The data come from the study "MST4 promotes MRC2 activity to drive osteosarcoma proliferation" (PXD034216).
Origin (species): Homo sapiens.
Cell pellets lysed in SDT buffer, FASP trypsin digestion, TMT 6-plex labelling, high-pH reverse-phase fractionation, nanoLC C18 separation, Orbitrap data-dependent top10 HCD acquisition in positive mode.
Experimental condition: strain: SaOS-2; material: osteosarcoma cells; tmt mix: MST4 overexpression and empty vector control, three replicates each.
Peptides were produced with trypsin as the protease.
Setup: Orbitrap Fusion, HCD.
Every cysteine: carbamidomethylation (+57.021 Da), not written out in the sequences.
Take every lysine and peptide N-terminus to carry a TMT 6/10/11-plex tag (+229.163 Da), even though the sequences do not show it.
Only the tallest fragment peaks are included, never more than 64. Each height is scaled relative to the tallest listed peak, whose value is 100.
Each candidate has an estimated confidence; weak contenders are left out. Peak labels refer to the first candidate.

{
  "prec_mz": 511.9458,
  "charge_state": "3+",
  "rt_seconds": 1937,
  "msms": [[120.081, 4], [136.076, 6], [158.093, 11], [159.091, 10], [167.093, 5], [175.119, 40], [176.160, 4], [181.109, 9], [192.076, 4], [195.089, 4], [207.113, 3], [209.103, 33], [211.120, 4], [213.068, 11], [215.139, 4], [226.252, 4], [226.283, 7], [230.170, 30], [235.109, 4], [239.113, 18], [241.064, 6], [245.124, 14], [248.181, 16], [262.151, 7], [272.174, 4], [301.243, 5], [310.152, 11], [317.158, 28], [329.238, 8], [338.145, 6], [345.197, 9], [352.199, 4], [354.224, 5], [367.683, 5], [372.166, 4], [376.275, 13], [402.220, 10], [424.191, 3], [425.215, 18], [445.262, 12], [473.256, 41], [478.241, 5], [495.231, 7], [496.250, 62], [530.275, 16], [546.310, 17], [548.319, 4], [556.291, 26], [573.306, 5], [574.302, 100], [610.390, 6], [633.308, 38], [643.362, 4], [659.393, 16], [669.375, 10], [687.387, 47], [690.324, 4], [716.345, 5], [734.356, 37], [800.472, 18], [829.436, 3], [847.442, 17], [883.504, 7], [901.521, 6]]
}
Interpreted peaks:
175.119,y1
262.151,y2
425.215,y3
496.250,y4
633.308,y5
317.158,y5(2+)
734.356,y6
367.683,y6(2+)
847.442,y7
345.197,b1
402.220,b2
473.256,b3
574.302,b4
687.387,b5
800.472,b6
901.521,b7
158.093,y1-NH3
245.124,y2-NH3
478.241,y4-H2O
716.345,y6-H2O
829.436,y7-H2O
556.291,b4-H2O
669.375,b5-H2O
883.504,b7-H2O
546.310,b9-H2O(2+)
445.262,a3
659.393,a5
181.109,internal HA-CO
207.113,internal AY-CO
209.103,internal HA
211.120,internal TH-CO
215.139,internal TI
235.109,internal AY
239.113,internal TH
310.152,internal THA
352.199,internal LTH
372.166,internal HAY
136.076,imm Y
230.170,tag ion
Interpretation: DGATILTHAYSR
Confidence: high, 99%
Lower-ranked matches: none
Calculated mass: 1532.8150 Da | Mass error: +0.4 ppm | Bond coverage: 11 of 11 | From protein: Translation initiation factor eIF2B subunit alpha (EIF2B1, Q14232) | Position in protein: 121-132